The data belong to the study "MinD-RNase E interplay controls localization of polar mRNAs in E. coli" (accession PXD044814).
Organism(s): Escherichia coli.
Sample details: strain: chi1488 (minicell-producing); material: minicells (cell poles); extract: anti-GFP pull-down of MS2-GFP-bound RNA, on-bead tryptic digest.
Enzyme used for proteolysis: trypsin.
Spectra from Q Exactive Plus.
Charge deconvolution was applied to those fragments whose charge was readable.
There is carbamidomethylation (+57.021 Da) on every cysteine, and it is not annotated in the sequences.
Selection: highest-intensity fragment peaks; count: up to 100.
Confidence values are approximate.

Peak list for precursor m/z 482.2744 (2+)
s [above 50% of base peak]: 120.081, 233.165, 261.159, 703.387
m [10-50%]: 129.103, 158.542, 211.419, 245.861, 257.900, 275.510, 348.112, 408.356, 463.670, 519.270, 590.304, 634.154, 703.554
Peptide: LFIAGWTR (high, 90%)
Modifications: none; Monoisotopic mass: 962.5338 Da; Precursor mass error: +0.5 ppm; Explained intensity: 65%; Bonds covered: 3 of 7; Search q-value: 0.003; Source protein: Dipeptidyl carboxypeptidase (dcp, P24171); Protein positions: 242-249; Organism: Escherichia coli; Order taken from the database: L1-F2, G5-R8
Peak labels: 120.081 -> Imm-F, 233.165 -> a2+, 261.159 -> b2+, 519.270 -> y4+, 590.304 -> y5+, 703.387 -> y6+